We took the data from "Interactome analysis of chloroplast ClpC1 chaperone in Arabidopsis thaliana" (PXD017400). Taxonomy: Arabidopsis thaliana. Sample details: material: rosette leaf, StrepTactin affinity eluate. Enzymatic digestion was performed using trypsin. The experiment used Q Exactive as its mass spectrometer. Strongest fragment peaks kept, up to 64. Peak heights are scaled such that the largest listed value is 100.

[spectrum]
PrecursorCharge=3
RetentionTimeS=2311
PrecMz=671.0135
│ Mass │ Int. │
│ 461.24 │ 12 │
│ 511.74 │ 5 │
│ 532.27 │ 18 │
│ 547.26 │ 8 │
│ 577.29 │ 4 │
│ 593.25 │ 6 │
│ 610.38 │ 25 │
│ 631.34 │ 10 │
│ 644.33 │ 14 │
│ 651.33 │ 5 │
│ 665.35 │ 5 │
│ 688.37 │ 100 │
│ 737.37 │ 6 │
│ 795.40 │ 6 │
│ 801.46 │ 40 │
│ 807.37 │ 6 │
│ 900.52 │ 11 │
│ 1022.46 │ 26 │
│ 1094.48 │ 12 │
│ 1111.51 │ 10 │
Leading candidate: IAGNFGTYESAVLGVANAEK
Confidence: highly likely, 90%
Mods: none
Formula: C89H139N23O30
Matched intensity: 76%
Bond coverage: 6 of 19
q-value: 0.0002
Neutral mass: 2010.019 Da
Fragment matches:
461.24	y4
532.27	y5
631.34	y6
688.37	y7
801.46	y8
900.52	y9
1111.51	b11
807.37	b8-NH3
1022.46	b10-H2O
1094.48	b11-NH3
665.35	parent-NH3 3+